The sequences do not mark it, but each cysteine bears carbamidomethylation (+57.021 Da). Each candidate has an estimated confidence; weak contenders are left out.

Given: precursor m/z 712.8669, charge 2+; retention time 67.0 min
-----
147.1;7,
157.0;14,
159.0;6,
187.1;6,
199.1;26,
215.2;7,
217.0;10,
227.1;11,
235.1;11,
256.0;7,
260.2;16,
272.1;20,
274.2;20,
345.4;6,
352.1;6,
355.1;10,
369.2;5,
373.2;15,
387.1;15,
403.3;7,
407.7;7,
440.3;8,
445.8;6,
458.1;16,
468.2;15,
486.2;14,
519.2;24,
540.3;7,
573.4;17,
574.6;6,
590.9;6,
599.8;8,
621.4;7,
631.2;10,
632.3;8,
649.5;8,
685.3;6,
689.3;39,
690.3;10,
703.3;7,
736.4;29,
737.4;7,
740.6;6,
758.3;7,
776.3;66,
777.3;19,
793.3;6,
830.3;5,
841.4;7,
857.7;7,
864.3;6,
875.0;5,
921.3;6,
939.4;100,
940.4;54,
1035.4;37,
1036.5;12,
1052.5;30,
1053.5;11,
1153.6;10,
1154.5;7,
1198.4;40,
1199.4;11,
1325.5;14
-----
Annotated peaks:
147.1 y1
260.2 y2
519.2 y5
689.3 y7
776.3 y8
939.4 y9
1052.5 y10
1153.6 y11
1325.5 y13
157.0 b2
272.1 b3
373.2 b4
486.2 b5
736.4 b7
793.3 b8
758.3 y8-H2O
355.1 b4-H2O
468.2 b5-H2O
631.2 b6-H2O
458.1 a5
621.4 a6
690.3 y7 M+1
737.4 b7 M+1
777.3 y8 M+1
940.4 y9 M+1
1053.5 y10 M+1
1154.5 y11 M+1
Call: VGDTLYSGLGSDIK
Certainty: confident
Runners-up: none close
Mods: none
Mass error: -0.2 ppm
Intensity explained: 60%
Cleavages seen: 11 of 13
Source protein: Large ribosomal subunit protein uL2 (rplB, D6GQ69)
Measured neutral mass: 1423.719 Da

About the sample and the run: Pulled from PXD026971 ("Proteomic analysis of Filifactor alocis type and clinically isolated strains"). Origin (species): Filifactor alocis. Conditions of this sample: material: cells; medium: fastidious anaerobe agar; time: 3 days; extract: tryptic digest (PreOmics iST). The protease here was trypsin. Acquisition: HCD on Orbitrap Fusion. Fragment masses are of low resolution, good to about 0.5 m/z.